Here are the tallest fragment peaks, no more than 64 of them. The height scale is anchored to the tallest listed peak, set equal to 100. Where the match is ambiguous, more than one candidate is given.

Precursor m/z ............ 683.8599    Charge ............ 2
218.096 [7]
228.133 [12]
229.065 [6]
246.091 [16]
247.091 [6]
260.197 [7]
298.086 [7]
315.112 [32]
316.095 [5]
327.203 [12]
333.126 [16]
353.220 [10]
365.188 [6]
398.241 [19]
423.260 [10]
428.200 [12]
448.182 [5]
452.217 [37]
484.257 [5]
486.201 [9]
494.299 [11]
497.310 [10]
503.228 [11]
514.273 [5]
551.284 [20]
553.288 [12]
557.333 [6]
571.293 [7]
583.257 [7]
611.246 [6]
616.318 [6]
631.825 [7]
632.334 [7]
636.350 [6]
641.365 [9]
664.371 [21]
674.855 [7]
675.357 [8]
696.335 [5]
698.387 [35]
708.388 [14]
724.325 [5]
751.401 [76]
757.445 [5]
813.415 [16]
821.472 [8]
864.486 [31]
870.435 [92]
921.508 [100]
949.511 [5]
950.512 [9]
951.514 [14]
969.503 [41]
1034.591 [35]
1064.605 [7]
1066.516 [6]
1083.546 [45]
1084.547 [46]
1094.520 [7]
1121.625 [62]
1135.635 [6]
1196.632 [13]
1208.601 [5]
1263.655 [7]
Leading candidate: NMSLGISLVSMSK
Certainty: 99%
Mods: none | Matched intensity: 47% | Cleavages seen: 9 of 12 | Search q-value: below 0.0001 | Observed mass: 1365.705 Da | Order not fixed by the main ion series: N1-M2, M11-K13
Peak annotations:
* 365.188 = y3+
* 452.217 = y4+
* 551.284 = y5+
* 664.371 = y6+
* 751.401 = y7+
* 864.486 = y8+
* 921.508 = y9+
* 1034.591 = y10+
* 1121.625 = y11+
* 246.091 = b2+
* 333.126 = b3+
* 503.228 = b5+
* 616.318 = b6+
* 229.065 = b2-NH3+
* 315.112 = b3-H2O+
* 316.095 = b3-NH3+
* 428.200 = b4-H2O+
* 486.201 = b5-NH3+
* 218.096 = a2+
* 674.855 = precursor-H2O++
* 675.357 = precursor-H2O++ M+1

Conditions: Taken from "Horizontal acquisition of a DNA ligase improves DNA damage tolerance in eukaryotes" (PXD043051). The sample was prepared from Adineta vaga. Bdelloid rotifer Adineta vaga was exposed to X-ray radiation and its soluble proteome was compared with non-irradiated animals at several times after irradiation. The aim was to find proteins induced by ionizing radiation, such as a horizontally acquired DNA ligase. The sample: material: whole animal soluble protein extract. Digestion protease: trypsin. The peptides were measured on timsTOF Pro.